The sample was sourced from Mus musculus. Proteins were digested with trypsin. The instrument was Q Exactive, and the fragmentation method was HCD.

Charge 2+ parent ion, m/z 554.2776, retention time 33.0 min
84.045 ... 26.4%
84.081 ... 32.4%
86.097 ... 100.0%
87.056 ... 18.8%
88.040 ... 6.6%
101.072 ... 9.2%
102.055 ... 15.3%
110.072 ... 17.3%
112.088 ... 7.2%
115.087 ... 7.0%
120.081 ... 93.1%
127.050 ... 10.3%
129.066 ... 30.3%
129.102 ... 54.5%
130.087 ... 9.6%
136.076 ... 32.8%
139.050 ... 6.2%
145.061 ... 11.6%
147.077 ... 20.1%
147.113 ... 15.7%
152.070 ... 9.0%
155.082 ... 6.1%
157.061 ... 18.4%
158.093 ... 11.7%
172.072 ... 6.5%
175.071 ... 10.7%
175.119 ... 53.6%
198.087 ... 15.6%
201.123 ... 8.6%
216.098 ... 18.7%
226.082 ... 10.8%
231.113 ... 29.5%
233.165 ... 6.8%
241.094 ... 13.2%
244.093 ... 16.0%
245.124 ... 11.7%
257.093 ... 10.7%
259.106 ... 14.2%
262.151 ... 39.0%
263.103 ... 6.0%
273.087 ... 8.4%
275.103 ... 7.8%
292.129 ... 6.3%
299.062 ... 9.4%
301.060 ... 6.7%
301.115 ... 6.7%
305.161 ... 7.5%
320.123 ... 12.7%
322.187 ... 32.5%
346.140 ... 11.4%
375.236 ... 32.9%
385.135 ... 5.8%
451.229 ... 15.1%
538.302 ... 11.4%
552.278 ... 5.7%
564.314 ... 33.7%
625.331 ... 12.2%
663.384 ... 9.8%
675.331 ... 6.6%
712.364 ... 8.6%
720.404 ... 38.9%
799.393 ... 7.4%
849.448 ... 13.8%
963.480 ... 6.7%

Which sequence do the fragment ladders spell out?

Precursor at m/z 554.2776 and 2+, hence neutral mass 1106.541 Da.

The y ions, taken from the C-terminus, build up from water plus a proton (19.018):
y1 175.119: +156.101 = R
y2 322.187: +147.068 = F
y3 451.229: +129.042 = E
y4 564.314: +113.085 = L/I
y5 663.384: +99.070 = V
y6 720.404: +57.020 = G
y7 849.448: +129.044 = E
From the last y ion to the intact peptide (MH+): 258.10 = a mass that would fit E + E

b series (read from the N-terminus; start 1.007, a proton):
b(n) 145.061: +144.054 = a mass that would fit G + S
b(n) 259.106: +114.045 = N

Partial sequence: <gap 144.054>NEGVLEFR. Each L may be isoleucine.

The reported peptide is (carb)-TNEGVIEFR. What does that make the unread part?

Gap 144.054 -> (carb)-T (144.053)
Its calculated mass is 1106.536 Da, and the precursor gives 1106.541.

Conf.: 90%
Assigned peaks: y1+ +R 175.119 | y2+ +F 322.187 | y3+ +E 451.229 | y4+ +I 564.314 | y5+ +V 663.384 | y6+ +G 720.404 | y7+ +E 849.448 | b1+ +(carb)-T 145.061 | b2+ +N 259.106 | y1-NH3+ 158.093 | y2-NH3+ 305.161 | b2-H2O+ 241.094 | NE-CO internal 216.098 | NE-H2O internal 226.082 | NE internal 244.093 | NEG internal 301.115 | imm(E-H2O) 84.045 | imm(L/I) 86.097 | imm(N) 87.056 | imm(E) 102.055 | imm(R-NH3) 112.088 | imm(F) 120.081